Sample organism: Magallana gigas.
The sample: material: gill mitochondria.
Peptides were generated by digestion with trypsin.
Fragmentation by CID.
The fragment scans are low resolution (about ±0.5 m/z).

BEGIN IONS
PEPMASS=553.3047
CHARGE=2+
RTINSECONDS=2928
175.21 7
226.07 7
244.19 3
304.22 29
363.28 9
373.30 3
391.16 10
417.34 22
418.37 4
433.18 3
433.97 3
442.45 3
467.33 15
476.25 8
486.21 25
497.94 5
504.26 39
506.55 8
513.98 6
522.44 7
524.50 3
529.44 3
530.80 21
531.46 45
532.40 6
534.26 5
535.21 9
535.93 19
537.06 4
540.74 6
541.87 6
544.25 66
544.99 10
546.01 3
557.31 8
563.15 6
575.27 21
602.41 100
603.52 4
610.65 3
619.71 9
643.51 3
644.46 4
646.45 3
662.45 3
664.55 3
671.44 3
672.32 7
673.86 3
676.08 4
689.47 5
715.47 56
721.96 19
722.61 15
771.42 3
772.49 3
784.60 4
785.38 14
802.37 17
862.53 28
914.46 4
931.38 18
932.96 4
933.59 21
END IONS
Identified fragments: y1 +R at 175.21, y2 +E at 304.22, y3 +I at 417.34, y4 +N at 531.46, y5 +A at 602.41, y6 +L at 715.47, y7 +F at 862.53, y8 +A at 933.59, y8^2 at 467.33, b3 +ATA at 244.19, b4 +F at 391.16, b5 +L at 504.26, b6 +A at 575.27, b7 +N at 689.47, b8 +I at 802.37, b9 +E at 931.38, b3-H2O at 226.07, b4-H2O at 373.30, b5-H2O at 486.21, b6-H2O at 557.31, b7-H2O at 671.44, b7-NH3 at 672.32, b8-H2O at 784.60, b8-NH3 at 785.38, b9-NH3 at 914.46, a4 at 363.28, precursor-H2O^2 at 544.25, y3 M+1 at 418.37, y4 M+1 at 532.40, y5 M+1 at 603.52
Proposed peptides: {"ATAFLANIER": "confident, 99%"}
Chemical formula: C49H80N14O15
Backbone bonds with an ion: 8 of 9
Neutral mass: 1104.595 Da
Residues the ladder does not order: A1-T2